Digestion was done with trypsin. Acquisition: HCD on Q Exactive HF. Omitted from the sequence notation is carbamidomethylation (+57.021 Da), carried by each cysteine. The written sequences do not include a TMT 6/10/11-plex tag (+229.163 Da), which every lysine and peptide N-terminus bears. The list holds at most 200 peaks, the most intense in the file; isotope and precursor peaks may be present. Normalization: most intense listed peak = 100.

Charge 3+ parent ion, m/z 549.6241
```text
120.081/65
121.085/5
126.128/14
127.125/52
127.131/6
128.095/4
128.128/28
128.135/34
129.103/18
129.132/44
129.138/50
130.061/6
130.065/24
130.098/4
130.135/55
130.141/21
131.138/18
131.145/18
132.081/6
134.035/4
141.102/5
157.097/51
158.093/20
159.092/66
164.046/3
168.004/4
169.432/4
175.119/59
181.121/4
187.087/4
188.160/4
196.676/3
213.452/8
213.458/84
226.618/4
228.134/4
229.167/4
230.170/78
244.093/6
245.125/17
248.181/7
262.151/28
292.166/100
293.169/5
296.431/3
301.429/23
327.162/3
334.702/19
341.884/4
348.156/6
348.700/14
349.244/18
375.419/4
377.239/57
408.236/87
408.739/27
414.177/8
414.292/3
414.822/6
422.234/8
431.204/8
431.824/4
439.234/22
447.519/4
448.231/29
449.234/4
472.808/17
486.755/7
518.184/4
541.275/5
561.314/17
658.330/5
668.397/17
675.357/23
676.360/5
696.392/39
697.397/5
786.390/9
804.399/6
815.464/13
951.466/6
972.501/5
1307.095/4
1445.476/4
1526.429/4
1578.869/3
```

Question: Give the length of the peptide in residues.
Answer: The peptide has 10 residues.

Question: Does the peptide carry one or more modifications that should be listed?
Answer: No modification to report.

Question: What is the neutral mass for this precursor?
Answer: 1645.850 Da; that is (m/z − 1.00728) times 3.

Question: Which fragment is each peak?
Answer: 175.119 (y1), 262.151 (y2), 448.231 (y3), 561.314 (y4), 675.357 (y5), 804.399 (y6), 951.466 (y7), 696.392 (b3), 348.700 (b3++), 422.234 (b4++), 972.501 (b5), 486.755 (b5++), 158.093 (y1-NH3), 245.125 (y2-NH3), 431.204 (y3-NH3), 658.330 (y5-NH3), 786.390 (y6-H2O), 668.397 (a3), 120.081 (imm F), 159.092 (imm W), 230.170 (tag ion), 126.128 (reporter), 127.125 (reporter), 127.131 (reporter), 128.128 (reporter), 128.135 (reporter), 129.132 (reporter), 129.138 (reporter), 130.135 (reporter), 130.141 (reporter), 131.138 (reporter), 131.145 (reporter), 121.085 (imm F isotope), 449.234 (y3 isotope), 676.360 (y5 isotope), 697.397 (b3 isotope)

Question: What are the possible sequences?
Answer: RFYFENLWSR
P(correct): 99%
Also possible: n/a

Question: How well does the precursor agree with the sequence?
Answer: By calculation the m/z is 549.6262, which means an error of -3.8 ppm.

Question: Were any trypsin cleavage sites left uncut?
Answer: The sequence shows 1: after R1.

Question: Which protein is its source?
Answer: Calcium/calmodulin-dependent protein kinase type II subunit alpha (Camk2a, P11798), residues 396 to 405.

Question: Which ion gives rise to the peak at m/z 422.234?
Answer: m/z 422.234 represents b4++, namely the first 4 residues (RFYF), charge 2+.